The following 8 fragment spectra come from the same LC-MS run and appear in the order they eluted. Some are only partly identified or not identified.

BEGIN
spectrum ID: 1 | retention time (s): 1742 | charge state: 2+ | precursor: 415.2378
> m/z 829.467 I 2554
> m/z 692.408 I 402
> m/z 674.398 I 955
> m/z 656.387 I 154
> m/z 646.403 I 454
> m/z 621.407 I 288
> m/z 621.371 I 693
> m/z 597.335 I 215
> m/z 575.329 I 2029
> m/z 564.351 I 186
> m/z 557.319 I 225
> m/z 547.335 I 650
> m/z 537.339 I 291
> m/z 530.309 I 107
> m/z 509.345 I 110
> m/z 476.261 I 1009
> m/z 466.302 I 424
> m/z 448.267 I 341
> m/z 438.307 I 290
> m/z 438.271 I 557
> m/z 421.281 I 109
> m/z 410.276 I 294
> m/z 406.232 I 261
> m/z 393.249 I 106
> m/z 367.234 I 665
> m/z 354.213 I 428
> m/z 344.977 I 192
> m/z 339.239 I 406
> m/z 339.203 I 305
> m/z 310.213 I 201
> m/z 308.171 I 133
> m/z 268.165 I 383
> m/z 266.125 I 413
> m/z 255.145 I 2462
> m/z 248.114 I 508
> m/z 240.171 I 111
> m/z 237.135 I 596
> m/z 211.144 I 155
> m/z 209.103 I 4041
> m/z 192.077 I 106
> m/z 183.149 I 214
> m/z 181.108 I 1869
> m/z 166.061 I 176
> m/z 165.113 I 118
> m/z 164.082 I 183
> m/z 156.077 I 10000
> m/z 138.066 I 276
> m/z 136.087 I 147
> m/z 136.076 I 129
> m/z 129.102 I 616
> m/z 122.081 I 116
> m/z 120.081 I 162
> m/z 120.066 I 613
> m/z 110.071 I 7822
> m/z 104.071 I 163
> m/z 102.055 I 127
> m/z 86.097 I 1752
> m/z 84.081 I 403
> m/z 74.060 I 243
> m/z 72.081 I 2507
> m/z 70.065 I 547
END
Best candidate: HAGPIVVH, probability 99%
Calculated mass: 828.4606 Da
Mass error: +0.5 ppm
Ion assignments: [(156.077, "y1"), (255.145, "y2"), (354.213, "y3"), (564.351, "y5"), (621.371, "y6"), (692.408, "y7"), (209.103, "b2"), (266.125, "b3"), (476.261, "b5"), (575.329, "b6"), (674.398, "b7"), (138.066, "y1-18"), (237.135, "y2-18"), (248.114, "b3-18"), (557.319, "b6-18"), (656.387, "b7-18"), (181.108, "a2"), (448.267, "a5"), (547.335, "a6"), (646.403, "a7"), (406.232, "precursor-18(2+)"), (829.467, "precursor"), (183.149, "internal-PI-28"), (211.144, "internal-PI"), (268.165, "internal-GPI"), (310.213, "internal-PIV"), (339.203, "internal-AGPI"), (367.234, "internal-GPIV"), (70.065, "imm(P)"), (72.081, "imm(V)"), (86.097, "imm(L/I)"), (110.071, "imm(H)")]

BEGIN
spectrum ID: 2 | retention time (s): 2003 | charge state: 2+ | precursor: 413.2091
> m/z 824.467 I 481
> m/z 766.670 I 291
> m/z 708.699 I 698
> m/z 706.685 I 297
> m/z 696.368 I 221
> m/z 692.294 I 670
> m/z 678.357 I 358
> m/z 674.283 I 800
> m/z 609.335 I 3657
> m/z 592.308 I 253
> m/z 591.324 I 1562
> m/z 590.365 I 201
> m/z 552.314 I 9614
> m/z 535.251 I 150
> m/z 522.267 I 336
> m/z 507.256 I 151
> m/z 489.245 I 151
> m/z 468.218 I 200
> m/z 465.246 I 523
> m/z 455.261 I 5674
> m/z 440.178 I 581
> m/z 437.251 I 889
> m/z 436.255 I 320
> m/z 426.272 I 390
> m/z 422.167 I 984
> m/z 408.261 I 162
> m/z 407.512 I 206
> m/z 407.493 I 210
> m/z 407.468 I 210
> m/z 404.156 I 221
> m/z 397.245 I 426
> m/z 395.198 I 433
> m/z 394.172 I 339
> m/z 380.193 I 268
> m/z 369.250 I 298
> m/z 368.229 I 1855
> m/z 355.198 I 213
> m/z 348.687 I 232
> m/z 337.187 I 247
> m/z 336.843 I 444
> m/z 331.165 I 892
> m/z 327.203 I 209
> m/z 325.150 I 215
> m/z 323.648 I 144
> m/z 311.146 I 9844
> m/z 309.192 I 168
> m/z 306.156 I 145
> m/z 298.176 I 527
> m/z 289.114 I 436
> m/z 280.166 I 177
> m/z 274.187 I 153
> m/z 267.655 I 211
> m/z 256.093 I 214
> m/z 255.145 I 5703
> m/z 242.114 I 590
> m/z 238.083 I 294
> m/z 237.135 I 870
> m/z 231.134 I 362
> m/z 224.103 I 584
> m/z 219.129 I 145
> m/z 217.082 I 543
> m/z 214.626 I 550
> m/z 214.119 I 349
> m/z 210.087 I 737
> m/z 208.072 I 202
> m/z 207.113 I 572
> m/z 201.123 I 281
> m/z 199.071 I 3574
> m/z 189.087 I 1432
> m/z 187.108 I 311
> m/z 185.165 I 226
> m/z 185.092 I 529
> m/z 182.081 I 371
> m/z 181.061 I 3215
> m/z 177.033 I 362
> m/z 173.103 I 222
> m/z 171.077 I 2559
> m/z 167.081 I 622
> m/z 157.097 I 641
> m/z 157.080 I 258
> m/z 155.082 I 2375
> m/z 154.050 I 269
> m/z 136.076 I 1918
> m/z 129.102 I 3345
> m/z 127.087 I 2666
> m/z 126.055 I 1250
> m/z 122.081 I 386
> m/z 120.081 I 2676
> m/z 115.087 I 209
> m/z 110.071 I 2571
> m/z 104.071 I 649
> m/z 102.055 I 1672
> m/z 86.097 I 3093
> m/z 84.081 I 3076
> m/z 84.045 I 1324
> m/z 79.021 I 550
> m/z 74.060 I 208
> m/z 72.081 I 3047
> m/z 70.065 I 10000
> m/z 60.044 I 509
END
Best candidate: ESGPSIVH, probability 98%
Calculated mass: 824.4028 Da
Mass error: +1.0 ppm
Ion assignments: [(255.145, "y2"), (368.229, "y3"), (455.261, "y4"), (552.314, "y5"), (609.335, "y6"), (696.368, "y7"), (348.687, "y7(2+)"), (217.082, "b2"), (237.135, "y2-18"), (437.251, "y4-18"), (219.129, "y4-18(2+)"), (267.655, "y5-18(2+)"), (591.324, "y6-18"), (678.357, "y7-18"), (199.071, "b2-18"), (256.093, "b3-18"), (440.178, "b5-18"), (102.055, "a1"), (189.087, "a2"), (127.087, "internal-GP-28"), (155.082, "internal-GP"), (157.097, "internal-PS-28"), (167.081, "internal-PS-18"), (185.092, "internal-PS"), (201.123, "internal-SI"), (224.103, "internal-SGP-18"), (242.114, "internal-SGP"), (280.166, "internal-PSI-18"), (298.176, "internal-PSI"), (355.198, "internal-GPSI"), (397.245, "internal-PSIV"), (60.044, "imm(S)"), (70.065, "imm(P)"), (72.081, "imm(V)"), (84.045, "imm(E-18)"), (86.097, "imm(L/I)"), (110.071, "imm(H)")]

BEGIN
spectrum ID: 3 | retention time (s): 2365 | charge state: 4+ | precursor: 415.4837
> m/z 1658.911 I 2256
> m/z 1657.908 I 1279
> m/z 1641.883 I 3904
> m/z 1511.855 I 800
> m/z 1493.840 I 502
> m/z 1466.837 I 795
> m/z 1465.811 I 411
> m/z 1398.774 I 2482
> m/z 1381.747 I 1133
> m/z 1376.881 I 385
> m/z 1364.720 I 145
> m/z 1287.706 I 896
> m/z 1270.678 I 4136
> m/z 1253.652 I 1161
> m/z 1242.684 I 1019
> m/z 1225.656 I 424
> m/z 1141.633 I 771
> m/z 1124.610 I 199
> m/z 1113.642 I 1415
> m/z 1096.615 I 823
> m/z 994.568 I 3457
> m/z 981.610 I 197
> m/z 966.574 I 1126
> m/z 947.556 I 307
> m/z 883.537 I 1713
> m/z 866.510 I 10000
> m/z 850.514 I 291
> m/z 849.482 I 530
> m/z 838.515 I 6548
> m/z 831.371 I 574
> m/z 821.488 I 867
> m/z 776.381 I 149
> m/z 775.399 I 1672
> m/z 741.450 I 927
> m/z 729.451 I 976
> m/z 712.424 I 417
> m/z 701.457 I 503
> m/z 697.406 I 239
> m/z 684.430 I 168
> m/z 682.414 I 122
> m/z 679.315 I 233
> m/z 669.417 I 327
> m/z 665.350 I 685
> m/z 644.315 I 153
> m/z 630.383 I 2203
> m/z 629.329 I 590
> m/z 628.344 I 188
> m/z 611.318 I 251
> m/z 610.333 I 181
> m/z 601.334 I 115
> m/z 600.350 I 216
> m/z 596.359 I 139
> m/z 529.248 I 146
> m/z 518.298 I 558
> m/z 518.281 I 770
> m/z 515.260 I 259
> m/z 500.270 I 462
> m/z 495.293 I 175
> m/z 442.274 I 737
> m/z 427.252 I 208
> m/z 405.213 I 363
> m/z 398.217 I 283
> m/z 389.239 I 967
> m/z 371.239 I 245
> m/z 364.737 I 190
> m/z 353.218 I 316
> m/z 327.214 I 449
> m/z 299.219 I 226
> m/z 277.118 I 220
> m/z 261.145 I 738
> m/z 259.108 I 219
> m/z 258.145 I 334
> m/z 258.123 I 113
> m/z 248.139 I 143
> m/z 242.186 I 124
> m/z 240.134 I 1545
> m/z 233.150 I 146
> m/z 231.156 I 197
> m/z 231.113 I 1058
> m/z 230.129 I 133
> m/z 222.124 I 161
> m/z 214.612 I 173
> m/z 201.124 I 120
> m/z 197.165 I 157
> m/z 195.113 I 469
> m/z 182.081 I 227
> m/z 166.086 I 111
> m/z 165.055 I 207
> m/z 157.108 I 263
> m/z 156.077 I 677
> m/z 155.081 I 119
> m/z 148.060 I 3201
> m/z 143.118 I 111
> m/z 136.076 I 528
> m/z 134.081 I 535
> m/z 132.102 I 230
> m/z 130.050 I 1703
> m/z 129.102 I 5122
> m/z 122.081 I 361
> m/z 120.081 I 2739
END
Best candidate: RGIFRVHQFEKIE, probability 99%
Calculated mass: 1657.9053 Da
Mass error: +0.3 ppm
Ion assignments: [(148.060, "y1"), (261.145, "y2"), (389.239, "y3"), (518.281, "y4"), (665.350, "y5"), (327.214, "b3"), (630.383, "b5"), (729.451, "b6"), (866.510, "b7"), (994.568, "b8"), (1141.633, "b9"), (1270.678, "b10"), (1398.774, "b11"), (1511.855, "b12"), (130.050, "y1-18"), (500.270, "y4-18"), (775.399, "y6-18"), (776.381, "y6-17"), (712.424, "b6-17"), (849.482, "b7-17"), (1124.610, "b9-17"), (1253.652, "b10-17"), (1381.747, "b11-17"), (1493.840, "b12-18"), (299.219, "a3"), (701.457, "a6"), (838.515, "a7"), (966.574, "a8"), (1113.642, "a9"), (1242.684, "a10"), (1658.911, "precursor"), (240.134, "internal-EK-18"), (242.186, "internal-KI"), (258.145, "internal-EK"), (259.108, "internal-FE-18"), (277.118, "internal-FE"), (405.213, "internal-FEK"), (518.298, "internal-FEKI"), (120.081, "imm(F)")]

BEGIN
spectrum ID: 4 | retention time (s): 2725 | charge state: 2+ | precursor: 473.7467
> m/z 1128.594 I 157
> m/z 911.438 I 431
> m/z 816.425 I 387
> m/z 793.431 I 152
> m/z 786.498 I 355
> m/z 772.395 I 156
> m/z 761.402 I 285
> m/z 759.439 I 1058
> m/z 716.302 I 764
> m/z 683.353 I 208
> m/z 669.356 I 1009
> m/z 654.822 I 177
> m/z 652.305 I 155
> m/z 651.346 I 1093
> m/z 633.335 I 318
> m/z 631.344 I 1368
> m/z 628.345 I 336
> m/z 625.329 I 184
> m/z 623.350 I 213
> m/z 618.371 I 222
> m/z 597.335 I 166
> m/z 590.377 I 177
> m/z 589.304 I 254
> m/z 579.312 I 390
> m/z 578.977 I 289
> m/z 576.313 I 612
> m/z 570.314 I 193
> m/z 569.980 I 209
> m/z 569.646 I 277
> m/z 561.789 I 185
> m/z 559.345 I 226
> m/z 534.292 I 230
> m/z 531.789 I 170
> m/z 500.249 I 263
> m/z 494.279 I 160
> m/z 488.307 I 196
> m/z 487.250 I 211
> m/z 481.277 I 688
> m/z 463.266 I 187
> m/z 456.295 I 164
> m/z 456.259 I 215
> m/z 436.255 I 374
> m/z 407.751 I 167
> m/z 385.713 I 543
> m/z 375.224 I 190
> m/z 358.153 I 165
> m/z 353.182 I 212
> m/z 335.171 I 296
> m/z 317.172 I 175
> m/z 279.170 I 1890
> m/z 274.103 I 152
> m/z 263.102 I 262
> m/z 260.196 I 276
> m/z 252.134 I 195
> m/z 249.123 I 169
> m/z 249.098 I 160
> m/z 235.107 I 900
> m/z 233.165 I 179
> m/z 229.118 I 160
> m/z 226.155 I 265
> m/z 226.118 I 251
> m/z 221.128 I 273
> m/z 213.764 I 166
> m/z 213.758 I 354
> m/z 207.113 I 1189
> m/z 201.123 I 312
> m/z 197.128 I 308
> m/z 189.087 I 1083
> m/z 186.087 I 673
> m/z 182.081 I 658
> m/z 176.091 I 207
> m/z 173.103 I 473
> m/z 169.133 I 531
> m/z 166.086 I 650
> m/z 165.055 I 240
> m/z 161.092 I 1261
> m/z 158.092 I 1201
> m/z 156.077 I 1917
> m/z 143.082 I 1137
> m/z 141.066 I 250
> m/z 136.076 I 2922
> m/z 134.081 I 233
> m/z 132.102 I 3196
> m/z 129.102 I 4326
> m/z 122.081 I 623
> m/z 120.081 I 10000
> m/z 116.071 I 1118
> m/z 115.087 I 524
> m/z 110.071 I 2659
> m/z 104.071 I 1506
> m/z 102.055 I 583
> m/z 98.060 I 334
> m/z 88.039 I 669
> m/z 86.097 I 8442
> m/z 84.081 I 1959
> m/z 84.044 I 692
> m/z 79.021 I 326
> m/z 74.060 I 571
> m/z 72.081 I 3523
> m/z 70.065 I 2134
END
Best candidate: NASDALDKI, probability 80%
Ion assignments: [(132.102, "y1"), (260.196, "y2"), (375.224, "y3"), (488.307, "y4"), (559.345, "y5"), (761.402, "y7"), (186.087, "b2"), (158.092, "a2"), (84.081, "imm(K-17)"), (86.097, "imm(L/I)"), (88.039, "imm(D)")]
Probable second peptide in the scan: STKPPGTFL, charge 2, m/z 474.26; its peaks: b2 189.087, y2 279.170, y5 534.292, y6 631.344, b7 669.356, y7 759.439, b8 816.425

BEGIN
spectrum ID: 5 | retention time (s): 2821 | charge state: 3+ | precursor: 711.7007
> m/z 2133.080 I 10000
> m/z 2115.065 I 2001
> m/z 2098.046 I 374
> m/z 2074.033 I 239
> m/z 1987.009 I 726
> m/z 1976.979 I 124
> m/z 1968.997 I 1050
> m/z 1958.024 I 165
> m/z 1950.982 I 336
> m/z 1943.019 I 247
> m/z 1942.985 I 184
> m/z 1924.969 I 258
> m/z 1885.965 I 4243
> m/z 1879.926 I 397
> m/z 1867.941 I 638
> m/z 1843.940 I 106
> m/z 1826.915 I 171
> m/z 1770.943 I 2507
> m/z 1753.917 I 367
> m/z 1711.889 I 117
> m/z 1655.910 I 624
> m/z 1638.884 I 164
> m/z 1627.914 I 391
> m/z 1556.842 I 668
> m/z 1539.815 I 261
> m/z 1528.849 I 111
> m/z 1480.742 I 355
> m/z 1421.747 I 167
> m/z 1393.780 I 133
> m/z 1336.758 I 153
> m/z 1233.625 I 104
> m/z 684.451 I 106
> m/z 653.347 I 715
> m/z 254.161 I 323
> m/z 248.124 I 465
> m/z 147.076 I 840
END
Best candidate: RPGRGEPRFIAVGYVDDTQ, probability 99%
Calculated mass: 2132.0763 Da
Mass error: +1.9 ppm
Ion assignments: [(147.076, "y1"), (248.124, "y2"), (1480.742, "y13"), (1879.926, "y17"), (1976.979, "y18"), (254.161, "b2"), (653.347, "b6"), (1336.758, "b12"), (1393.780, "b13"), (1556.842, "b14"), (1655.910, "b15"), (1770.943, "b16"), (1885.965, "b17"), (1987.009, "b18"), (1539.815, "b14-17"), (1638.884, "b15-17"), (1753.917, "b16-17"), (1867.941, "b17-18"), (1968.997, "b18-18"), (1528.849, "a14"), (1627.914, "a15"), (2133.080, "precursor")]

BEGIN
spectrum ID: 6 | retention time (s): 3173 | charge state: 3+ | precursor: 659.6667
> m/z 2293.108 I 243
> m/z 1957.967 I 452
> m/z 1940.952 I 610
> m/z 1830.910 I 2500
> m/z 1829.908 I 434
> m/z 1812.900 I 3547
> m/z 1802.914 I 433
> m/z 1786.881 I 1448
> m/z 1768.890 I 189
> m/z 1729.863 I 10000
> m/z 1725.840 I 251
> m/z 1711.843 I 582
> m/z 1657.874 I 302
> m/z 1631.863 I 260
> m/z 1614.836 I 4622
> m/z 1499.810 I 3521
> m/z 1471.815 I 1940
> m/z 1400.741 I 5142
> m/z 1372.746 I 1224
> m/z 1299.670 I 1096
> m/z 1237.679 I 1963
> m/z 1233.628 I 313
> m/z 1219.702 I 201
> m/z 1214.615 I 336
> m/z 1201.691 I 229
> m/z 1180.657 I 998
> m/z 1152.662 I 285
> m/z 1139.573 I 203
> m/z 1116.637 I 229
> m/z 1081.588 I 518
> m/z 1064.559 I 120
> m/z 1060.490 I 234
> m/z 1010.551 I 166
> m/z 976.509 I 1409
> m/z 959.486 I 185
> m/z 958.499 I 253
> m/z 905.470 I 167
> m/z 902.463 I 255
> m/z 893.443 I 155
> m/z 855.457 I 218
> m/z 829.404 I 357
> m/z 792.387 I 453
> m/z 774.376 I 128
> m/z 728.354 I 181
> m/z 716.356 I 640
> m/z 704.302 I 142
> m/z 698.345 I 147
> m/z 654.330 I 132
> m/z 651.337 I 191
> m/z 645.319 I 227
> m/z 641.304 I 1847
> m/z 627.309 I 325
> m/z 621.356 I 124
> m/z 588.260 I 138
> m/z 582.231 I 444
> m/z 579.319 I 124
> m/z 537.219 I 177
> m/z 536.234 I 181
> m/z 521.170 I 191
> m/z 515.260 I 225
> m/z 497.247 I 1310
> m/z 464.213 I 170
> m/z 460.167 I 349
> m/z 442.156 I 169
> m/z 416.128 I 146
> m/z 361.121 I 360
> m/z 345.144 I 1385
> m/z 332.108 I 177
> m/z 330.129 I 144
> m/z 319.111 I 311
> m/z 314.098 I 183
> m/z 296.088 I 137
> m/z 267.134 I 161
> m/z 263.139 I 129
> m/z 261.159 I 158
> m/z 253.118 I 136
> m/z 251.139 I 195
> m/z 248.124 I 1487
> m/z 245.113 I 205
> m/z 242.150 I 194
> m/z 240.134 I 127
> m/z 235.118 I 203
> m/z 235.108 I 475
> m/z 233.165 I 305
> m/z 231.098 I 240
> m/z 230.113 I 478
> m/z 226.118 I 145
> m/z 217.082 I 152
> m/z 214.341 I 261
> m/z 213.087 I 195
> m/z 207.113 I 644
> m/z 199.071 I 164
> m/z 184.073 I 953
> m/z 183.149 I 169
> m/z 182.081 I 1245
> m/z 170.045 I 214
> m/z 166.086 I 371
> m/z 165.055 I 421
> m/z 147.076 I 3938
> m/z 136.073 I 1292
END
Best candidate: PGRGEPRFIAVGYVDDTQ, probability 98%
Calculated mass: 1975.9752 Da
Mass error: +1.6 ppm
Ion assignments: [(147.076, "y1"), (248.124, "y2"), (497.247, "b5"), (1010.551, "b9"), (1081.588, "b10"), (1180.657, "b11"), (1237.679, "b12"), (1400.741, "b13"), (1499.810, "b14"), (1614.836, "b15"), (1729.863, "b16"), (1830.910, "b17"), (230.113, "y2-18"), (231.098, "y2-17"), (460.167, "y4-18"), (1064.559, "b10-17"), (1711.843, "b16-18"), (1812.900, "b17-18"), (1152.662, "a11"), (1372.746, "a13"), (1471.815, "a14"), (1802.914, "a17"), (199.071, "internal-DT-18"), (217.082, "internal-DT"), (233.165, "internal-FI-28"), (261.159, "internal-FI"), (263.139, "internal-YV"), (314.098, "internal-DDT-18"), (330.129, "internal-VDD"), (332.108, "internal-DDT"), (136.073, "imm(Y)")]

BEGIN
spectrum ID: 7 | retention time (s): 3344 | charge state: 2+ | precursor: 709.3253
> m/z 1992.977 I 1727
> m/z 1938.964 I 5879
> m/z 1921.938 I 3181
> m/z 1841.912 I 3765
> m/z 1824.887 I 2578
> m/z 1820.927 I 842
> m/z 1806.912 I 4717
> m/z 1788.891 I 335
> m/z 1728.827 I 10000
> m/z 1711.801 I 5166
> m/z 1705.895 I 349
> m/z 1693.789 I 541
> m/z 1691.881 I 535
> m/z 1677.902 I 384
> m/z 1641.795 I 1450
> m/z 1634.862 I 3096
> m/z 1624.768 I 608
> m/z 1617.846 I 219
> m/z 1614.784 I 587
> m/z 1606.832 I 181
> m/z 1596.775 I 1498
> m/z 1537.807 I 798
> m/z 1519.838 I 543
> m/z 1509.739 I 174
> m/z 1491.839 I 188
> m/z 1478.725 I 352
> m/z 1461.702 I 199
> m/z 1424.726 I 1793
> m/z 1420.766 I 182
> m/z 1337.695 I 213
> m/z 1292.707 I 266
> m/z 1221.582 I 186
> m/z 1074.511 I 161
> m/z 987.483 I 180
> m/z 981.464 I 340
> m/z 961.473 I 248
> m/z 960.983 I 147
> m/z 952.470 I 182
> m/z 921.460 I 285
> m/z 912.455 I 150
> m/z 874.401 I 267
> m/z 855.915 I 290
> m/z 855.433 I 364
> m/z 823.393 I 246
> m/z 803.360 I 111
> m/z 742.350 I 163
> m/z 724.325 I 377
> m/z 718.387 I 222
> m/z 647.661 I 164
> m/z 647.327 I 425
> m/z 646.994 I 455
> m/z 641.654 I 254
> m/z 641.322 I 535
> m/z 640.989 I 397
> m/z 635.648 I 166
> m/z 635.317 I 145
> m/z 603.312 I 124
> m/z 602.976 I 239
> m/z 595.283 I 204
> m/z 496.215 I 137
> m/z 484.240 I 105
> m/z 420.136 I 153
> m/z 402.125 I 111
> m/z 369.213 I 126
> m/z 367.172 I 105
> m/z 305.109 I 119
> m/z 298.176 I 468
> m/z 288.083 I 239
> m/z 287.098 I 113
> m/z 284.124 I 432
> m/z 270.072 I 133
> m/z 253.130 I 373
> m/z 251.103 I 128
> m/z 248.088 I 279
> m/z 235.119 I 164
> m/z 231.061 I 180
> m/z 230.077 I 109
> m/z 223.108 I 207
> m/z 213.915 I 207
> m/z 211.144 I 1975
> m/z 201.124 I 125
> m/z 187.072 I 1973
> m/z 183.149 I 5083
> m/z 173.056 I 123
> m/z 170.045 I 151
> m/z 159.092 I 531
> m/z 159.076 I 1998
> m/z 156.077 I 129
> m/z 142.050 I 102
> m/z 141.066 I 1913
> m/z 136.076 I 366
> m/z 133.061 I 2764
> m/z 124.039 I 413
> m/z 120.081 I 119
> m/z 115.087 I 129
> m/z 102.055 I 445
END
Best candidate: YSWGTVEVENPH, probability 90%
Calculated mass: 1416.6310 Da
Mass error: +3.6 ppm
Ion assignments: [(156.077, "y1"), (253.130, "y2"), (367.172, "y3"), (496.215, "y4"), (595.283, "y5"), (724.325, "y6"), (823.393, "y7"), (981.464, "y9"), (251.103, "b2"), (235.119, "y2-18"), (223.108, "a2"), (102.055, "imm(E)"), (136.076, "imm(Y)"), (159.092, "imm(W)")]
Probable second peptide in the scan: GEPLSYTRFSLARQVDGDN, charge 3, m/z 709.02; its peaks: y1 133.061, b2 187.072, y2 248.088, b3 284.124, y3 305.109, y4 420.136, b5 484.240, y7 803.360, y8 874.401, y9 987.483, y10 1074.511, y11 1221.582, y13 1478.725, b14 1606.832, y14 1641.795, b15 1705.895, y15 1728.827, b16 1820.927, y16 1841.912, y17 1938.964, b18 1992.977

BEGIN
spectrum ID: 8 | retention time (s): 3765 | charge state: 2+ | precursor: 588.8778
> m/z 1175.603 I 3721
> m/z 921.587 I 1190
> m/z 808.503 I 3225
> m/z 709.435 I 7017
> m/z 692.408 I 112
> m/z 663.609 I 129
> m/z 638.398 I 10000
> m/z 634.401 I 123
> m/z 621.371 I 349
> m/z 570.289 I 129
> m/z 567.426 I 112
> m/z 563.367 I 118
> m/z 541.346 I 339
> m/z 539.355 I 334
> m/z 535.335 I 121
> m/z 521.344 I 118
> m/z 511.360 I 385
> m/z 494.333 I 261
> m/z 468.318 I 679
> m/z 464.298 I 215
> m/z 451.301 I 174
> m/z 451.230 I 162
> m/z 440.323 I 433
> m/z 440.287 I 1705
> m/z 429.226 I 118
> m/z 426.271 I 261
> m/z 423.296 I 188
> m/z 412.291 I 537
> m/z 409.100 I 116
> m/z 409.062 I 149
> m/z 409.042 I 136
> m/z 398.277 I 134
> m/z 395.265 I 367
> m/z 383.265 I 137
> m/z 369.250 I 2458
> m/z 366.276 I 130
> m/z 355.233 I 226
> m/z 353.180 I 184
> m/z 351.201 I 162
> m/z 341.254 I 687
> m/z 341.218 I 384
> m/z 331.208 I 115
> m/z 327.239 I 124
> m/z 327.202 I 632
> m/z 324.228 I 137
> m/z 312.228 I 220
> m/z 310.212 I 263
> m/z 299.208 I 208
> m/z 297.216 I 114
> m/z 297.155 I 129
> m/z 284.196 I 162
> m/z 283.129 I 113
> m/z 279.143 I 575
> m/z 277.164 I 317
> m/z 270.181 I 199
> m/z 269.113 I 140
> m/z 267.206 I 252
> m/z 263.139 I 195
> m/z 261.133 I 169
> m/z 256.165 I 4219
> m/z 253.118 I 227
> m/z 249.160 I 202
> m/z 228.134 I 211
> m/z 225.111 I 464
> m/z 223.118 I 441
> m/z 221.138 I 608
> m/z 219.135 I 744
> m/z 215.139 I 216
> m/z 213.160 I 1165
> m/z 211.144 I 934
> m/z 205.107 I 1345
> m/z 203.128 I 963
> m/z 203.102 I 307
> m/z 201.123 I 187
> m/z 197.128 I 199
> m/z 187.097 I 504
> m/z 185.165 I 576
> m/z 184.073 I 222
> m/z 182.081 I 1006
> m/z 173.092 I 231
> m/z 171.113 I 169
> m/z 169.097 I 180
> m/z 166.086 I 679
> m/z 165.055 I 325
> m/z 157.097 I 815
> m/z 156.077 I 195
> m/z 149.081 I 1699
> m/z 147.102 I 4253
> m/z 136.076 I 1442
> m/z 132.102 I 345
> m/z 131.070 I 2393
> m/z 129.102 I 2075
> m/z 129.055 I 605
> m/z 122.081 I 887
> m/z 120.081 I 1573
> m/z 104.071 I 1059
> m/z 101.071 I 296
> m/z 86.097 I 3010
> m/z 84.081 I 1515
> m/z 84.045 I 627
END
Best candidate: GVVLVAPPLRVG, probability 98%
Calculated mass: 1175.7390 Da
Mass error: +1.7 ppm
Ion assignments: [(331.208, "y3"), (541.346, "y5"), (638.398, "y6"), (709.435, "y7"), (808.503, "y8"), (921.587, "y9"), (157.097, "b2"), (256.165, "b3"), (369.250, "b4"), (468.318, "b5"), (539.355, "b6"), (621.371, "y6-17"), (692.408, "y7-17"), (521.344, "b6-18"), (129.102, "a2"), (341.254, "a4"), (440.323, "a5"), (511.360, "a6"), (169.097, "internal-AP"), (171.113, "internal-VA"), (185.165, "internal-VL-28"), (211.144, "internal-PL"), (213.160, "internal-VL"), (284.196, "internal-LVA"), (312.228, "internal-VVL"), (383.265, "internal-VLVA"), (464.298, "internal-PPLR"), (563.367, "internal-PPLRV"), (86.097, "imm(L/I)")]

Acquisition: Species in the dataset: Homo sapiens and Human immunodeficiency virus 1. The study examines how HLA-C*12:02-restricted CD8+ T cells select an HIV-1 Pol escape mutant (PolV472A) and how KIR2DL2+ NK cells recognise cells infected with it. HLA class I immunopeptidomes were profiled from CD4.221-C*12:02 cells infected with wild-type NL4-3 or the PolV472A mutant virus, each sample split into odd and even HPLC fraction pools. Sample conditions: strain: CD4.221-C*12:02; material: B lymphoblastoid cells; treatment: HIV-1 NL4-3 PolV472A infection; genotype: virus Pol V472A mutant; time: 3 days post infection; extract: HLA class I peptides (W6/32 immunoprecipitation); fraction: odd fraction pool. Take into account that no protease digestion was applied to these peptides. Spectrometer: Q Exactive HF.